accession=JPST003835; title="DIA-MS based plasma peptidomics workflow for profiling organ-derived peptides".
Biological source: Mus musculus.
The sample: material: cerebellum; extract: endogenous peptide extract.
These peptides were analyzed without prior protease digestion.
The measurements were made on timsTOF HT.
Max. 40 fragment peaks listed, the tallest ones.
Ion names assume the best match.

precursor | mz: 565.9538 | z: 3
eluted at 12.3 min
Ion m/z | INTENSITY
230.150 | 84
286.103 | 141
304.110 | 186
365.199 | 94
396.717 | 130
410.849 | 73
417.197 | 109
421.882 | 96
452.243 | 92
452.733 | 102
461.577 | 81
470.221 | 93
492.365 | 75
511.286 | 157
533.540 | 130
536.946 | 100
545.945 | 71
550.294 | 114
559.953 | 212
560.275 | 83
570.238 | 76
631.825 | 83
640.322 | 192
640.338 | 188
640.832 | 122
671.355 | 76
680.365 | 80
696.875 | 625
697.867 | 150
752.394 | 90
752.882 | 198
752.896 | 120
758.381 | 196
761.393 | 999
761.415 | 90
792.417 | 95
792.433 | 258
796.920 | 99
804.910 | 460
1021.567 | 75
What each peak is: y7 (792.417); y7²⁺ (396.717); y9 (1021.567); y9²⁺ (511.286); y11²⁺ (640.322); y12²⁺ (696.875); y13²⁺ (761.393); y14²⁺ (804.910); b3 (304.110); b4 (417.197); y8-NH3²⁺ (452.243); y11-NH3²⁺ (631.825); y13-H2O²⁺ (752.394); y13-NH3²⁺ (752.882); b3-H2O (286.103); precursor-H2O³⁺ (559.953); precursor-NH3³⁺ (560.275); internal TK (230.150); y13-H2O²⁺+i (752.896)
Candidate: SSEIEETKPAKTVNY [0.90]
Formula: C73H118N18O28 | Calculated mass: 1694.8363 Da | Mass error: +1.9 ppm | Bonds covered: 6 of 14 | Protein match: NADH dehydrogenase [ubiquinone] 1 alpha subcomplex subunit 9, mitochondrial (Ndufa9, Q9DC69) | Taxon: Mus musculus | Neutral mass: 1694.840 Da